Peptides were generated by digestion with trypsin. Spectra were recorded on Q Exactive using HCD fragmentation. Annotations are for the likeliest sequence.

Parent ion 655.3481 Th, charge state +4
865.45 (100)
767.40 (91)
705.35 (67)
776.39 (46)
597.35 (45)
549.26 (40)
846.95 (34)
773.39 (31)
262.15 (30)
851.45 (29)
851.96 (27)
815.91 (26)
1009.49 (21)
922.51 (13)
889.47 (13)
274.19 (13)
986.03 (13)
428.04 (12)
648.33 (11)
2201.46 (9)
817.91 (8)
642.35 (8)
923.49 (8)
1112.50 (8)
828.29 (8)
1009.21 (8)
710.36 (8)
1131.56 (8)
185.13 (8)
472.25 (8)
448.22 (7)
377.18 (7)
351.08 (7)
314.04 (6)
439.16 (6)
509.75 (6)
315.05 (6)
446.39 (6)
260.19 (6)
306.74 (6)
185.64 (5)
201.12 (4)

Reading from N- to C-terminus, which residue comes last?
R, that is, arginine.

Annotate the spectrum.
b15^2: 865.45
b13^2: 767.40
y7: 705.35
y8: 776.39
y5: 549.26
y2: 262.15
b14^2: 815.91
y9: 889.47
b18^2: 986.03
y6: 648.33
y21^2: 1131.56
int. IA: 185.13
b4: 472.25
y4: 448.22
y3: 377.18
int. LS: 201.12

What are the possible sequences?
RLSDLFNRPFATDPVIAGVTADSR
Confidence: near certain, 99%